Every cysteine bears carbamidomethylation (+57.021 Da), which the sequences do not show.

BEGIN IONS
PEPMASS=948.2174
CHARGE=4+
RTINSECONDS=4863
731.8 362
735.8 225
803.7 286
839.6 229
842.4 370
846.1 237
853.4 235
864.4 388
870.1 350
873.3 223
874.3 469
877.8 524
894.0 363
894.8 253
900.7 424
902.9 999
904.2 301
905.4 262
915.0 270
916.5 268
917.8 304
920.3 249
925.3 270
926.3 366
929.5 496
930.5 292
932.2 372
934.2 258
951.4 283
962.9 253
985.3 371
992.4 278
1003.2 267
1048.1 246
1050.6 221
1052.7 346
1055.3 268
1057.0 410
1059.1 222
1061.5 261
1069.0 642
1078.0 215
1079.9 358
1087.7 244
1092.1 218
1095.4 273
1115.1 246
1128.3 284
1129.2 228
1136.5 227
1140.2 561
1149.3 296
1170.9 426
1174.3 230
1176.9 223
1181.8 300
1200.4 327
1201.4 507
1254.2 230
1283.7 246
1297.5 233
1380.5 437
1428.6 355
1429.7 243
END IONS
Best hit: GVSSPVAGPAQPPPWPQPAPWSQPAFYDSSEQIASR
Conf.: 60%
Competing matches: -
Interpreted peaks: y(9) (992.4), y(13)++ (735.8), y(19)++ (1069.0), y(21)++ (1181.8), b(15) (1428.6), b(22)-H2O++ (1087.7), b(15) iso1 (1429.7)

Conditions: Digest: trypsin. Method used for fragmentation: CID. Low-resolution MS/MS; allow 0.5 m/z on fragment masses.